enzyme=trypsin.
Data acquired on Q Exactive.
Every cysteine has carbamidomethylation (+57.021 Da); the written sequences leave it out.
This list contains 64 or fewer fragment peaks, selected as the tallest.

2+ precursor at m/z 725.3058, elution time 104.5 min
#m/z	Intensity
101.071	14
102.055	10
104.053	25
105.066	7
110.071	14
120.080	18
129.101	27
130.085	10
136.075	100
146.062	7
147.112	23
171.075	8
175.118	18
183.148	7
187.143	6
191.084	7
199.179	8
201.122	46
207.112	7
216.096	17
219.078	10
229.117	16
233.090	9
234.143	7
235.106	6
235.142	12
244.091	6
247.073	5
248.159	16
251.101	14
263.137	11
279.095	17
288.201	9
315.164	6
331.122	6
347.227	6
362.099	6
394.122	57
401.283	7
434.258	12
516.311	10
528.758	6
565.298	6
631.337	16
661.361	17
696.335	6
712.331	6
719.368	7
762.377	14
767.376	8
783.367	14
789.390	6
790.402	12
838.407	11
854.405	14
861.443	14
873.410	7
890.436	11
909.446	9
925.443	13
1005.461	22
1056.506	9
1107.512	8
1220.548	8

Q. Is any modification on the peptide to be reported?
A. Yes. What should be reported: oxidation on M8.

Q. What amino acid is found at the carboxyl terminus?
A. Lysine, i.e. K.

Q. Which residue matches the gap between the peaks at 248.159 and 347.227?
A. The gap amounts to 99.068; the matching residue is valine (V) at residue mass 99.068.

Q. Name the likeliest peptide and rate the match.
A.
- YDDMAAAM[+15.9949]MSVTK (confidence 0.90)
- YDDMAAAMM[+15.9949]SVTK (confidence 0.05)

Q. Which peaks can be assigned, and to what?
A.
147.112 y1
248.159 y2
347.227 y3
434.258 y4
565.298 y5
712.331 y6
783.367 y7
854.405 y8
925.443 y9
279.095 b2
394.122 b3
129.101 y1-H2O
130.085 y1-NH3
719.368 y7-CH4SO
790.402 y8-CH4SO
861.443 y9-CH4SO
1107.512 y11-CH4SO
251.101 a2
191.084 int. AM[+15.9949]-CO
201.122 int. VT
219.078 int. AM[+15.9949]
247.073 int. DM
362.099 int. DDM
104.053 immonium M
136.075 immonium Y
Likely also present: DLSQDQMDDILR (2+), giving y1 175.118, b2 229.117, y2 288.201, y3 401.283, y4 516.311, y5 631.337, y6 762.377, y7 890.436, y8 1005.461, y10 1220.548